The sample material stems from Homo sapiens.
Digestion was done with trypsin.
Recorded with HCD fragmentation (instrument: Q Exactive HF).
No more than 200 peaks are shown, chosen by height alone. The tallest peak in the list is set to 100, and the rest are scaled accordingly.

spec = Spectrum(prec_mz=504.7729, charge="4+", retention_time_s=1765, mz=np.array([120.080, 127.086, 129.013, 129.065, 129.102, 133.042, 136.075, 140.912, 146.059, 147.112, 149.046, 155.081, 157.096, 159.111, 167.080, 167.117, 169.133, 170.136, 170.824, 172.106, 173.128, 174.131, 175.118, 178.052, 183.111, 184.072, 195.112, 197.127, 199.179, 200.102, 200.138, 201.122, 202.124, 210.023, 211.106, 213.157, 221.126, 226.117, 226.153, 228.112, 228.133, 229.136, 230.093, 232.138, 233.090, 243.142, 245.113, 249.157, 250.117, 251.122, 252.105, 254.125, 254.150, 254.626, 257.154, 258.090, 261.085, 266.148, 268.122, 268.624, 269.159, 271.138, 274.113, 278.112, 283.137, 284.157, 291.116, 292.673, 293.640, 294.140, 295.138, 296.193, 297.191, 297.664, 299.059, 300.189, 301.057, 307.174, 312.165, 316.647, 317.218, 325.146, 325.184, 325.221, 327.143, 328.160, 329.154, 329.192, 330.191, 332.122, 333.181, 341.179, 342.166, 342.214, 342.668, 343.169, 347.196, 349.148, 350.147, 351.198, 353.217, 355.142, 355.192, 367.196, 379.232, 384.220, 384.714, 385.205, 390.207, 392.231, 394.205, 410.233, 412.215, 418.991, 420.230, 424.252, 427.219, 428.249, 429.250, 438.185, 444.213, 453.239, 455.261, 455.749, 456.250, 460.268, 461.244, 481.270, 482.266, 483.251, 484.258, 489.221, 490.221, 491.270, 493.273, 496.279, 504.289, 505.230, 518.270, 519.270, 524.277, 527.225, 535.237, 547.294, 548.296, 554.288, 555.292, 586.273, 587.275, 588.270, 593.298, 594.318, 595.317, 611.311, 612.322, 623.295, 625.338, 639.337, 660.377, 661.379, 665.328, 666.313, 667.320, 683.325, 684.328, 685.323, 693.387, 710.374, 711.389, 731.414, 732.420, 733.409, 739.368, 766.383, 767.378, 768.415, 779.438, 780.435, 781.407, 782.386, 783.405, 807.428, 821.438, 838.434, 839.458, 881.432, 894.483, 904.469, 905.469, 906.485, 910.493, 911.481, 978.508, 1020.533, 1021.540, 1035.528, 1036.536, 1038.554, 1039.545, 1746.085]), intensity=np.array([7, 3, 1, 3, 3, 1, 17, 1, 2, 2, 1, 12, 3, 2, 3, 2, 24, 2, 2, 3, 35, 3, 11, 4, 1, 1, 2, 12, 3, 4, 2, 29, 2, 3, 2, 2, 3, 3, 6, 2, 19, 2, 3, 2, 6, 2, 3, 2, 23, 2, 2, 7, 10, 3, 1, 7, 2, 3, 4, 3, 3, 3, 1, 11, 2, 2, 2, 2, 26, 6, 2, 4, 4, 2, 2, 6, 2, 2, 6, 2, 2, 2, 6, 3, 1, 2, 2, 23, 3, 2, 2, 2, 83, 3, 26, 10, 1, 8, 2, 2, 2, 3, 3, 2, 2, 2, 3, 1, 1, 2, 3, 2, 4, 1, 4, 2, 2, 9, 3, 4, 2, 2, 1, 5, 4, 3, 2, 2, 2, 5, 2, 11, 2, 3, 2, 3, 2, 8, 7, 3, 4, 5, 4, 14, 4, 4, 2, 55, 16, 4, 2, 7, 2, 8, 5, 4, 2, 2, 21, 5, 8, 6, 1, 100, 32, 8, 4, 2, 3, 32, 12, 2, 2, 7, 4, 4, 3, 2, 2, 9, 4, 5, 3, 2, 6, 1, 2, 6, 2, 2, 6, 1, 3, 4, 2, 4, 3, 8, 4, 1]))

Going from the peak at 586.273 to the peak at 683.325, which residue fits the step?
Gap of 97.052 observed, consistent with residue mass 97.053 for proline (P).

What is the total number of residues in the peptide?
Residue count: 21.

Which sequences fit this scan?
  TVVQPSVGAAAGPVVPPC[+57.0215]PGR, firm

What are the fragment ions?
- internal GP-28, 127.086
- internal GA, 129.065
- internal VG-28, 129.102
- imm. C(cam), 133.042
- internal GP, 155.081
- internal VG, 157.096
- internal PP-28, 167.117
- internal PV-28, 169.133
- internal PV-28 13C, 170.136
- a2, 173.128
- a2 13C, 174.131
- y1, 175.118
- b2-18, 183.111
- internal PP, 195.112
- internal PV, 197.127
- internal GAA, 200.102
- internal VQ-28, 200.138
- b2, 201.122
- b2 13C, 202.124
- internal QP, 226.117
- internal VQ, 228.133
- internal VQ 13C, 229.136
- internal PC[+57.0215]-28, 230.093
- y2, 232.138
- y4^2, 245.113
- internal GPV, 254.150
- internal PC[+57.0215], 258.090
- internal PSV-18, 266.148
- internal GAAA, 271.138
- internal PSV, 284.157
- y5^2, 293.640
- y5^2 13C, 294.140
- internal PVV, 296.193
- b3, 300.189
- y3-17, 312.165
- internal VQP, 325.184
- y3, 329.192
- internal PSVG, 341.179
- y6^2, 342.166
- y6^2 13C, 342.668
- y6^2 13C2, 343.169
- internal GPVV, 353.217
- internal PPC[+57.0215], 355.142
- b4-18, 410.233
- internal VQPS, 412.215
- internal VVQP, 424.252
- b4, 428.249
- b4 13C, 429.250
- internal PSVGAA, 483.251
- internal PSVGAA 13C, 484.258
- y4, 489.221
- y4 13C, 490.221
- y10^2, 518.270
- y5, 586.273
- y5 13C, 587.275
- b6-18, 594.318
- b6-18 13C, 595.317
- y6, 683.325
- y6 13C, 684.328
- b7-18, 693.387
- b8, 768.415
- y7, 782.386
- b9, 839.458
- b10, 910.493
- y9, 978.508
- b12-18, 1020.533
- b12-18 13C, 1021.540
- y10, 1035.528
- y10 13C, 1036.536
- b12, 1038.554